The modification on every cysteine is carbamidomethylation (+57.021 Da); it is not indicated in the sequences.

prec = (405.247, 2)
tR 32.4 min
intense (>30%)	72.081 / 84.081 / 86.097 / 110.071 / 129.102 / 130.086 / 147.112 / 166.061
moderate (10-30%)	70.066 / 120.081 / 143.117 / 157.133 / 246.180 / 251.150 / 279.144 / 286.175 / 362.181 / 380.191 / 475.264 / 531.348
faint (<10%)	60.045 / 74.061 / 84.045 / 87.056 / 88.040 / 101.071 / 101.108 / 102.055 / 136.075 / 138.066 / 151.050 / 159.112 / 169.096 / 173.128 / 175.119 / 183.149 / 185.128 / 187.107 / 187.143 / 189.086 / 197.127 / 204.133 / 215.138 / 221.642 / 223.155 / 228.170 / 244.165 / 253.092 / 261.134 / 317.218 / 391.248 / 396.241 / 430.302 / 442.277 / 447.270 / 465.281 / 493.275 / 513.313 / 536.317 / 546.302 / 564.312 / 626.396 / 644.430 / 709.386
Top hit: [Formyl]-HITLAVK
Confidence in the match: 90%
Competing matches: none
Theoretical neutral mass: 808.4807 Da
Intensity explained: 79%
Protein match: Histone H2A (PTTT1_LOCUS54845, A0A8J9X9J9)
Position in protein: 84-90
Organism: Phaeodactylum tricornutum
Neutral mass: 808.479 Da
Fragment matches:
72.081	imm V
74.061	imm T
84.081	imm K-NH3
86.097	imm L/I
101.108	imm K
110.071	imm H
129.102	y1-H2O
130.086	y1-NH3
138.066	a1
147.112	y1
157.133	int(LA-CO)
166.061	b1
185.128	int(LA)
187.143	int(IT-CO)
197.127	int(IT-H2O)
215.138	int(IT)
228.170	y2-H2O
246.180	y2
251.150	a2
261.134	b2-H2O
279.144	b2
286.175	int(TLA)
317.218	y3
362.181	b3-H2O
380.191	b3
396.241	prec-H2O++
430.302	y4
465.281	a4
475.264	b4-H2O
493.275	b4
531.348	y5
536.317	a5
546.302	b5-H2O
564.312	b5
644.430	y6

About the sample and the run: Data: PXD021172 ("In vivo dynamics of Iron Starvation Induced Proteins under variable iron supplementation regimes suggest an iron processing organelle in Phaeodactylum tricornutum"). The origin of the sample is Phaeodactylum tricornutum. Sample conditions: material: cells. Protein digestion was performed with trypsin. The mass spectrometer was Q Exactive Plus.